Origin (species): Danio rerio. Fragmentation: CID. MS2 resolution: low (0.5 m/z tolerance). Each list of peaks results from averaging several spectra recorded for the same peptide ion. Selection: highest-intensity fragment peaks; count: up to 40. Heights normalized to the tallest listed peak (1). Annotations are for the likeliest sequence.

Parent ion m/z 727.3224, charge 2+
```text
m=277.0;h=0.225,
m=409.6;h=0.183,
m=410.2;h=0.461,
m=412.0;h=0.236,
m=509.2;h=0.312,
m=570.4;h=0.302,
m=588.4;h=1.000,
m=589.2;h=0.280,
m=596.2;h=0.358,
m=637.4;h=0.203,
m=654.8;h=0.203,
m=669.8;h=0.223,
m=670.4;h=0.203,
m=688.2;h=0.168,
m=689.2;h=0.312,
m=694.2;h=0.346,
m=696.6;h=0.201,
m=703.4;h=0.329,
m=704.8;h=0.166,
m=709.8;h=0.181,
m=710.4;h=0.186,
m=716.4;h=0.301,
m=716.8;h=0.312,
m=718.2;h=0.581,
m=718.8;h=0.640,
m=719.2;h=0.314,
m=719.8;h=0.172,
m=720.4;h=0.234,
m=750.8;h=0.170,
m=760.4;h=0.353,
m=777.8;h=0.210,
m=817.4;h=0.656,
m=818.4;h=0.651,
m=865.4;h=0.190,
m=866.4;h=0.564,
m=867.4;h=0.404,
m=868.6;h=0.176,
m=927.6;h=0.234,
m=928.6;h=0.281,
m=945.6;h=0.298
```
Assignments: y_6 at 588.4 | y_7 +D at 703.4 | y_8 +G at 760.4 | y_9 +G at 817.4 | y_10 +Q at 945.6 | y_13^2 +FM[Oxidation]V at 669.8 | b_3 +DFM[Oxidation] at 410.2 | b_4 +V at 509.2 | b_5 +Q at 637.4 | b_6 +G at 694.2 | b_8 +GD at 866.4 | precursor-18^2 at 718.2 | b_8 M+1 at 867.4
Suggested sequence: DFM[Oxidation]VQGGDPTGTGR (99%)
Matched intensity: 45%; Stretches of unproven order: F2-M3, P9-R14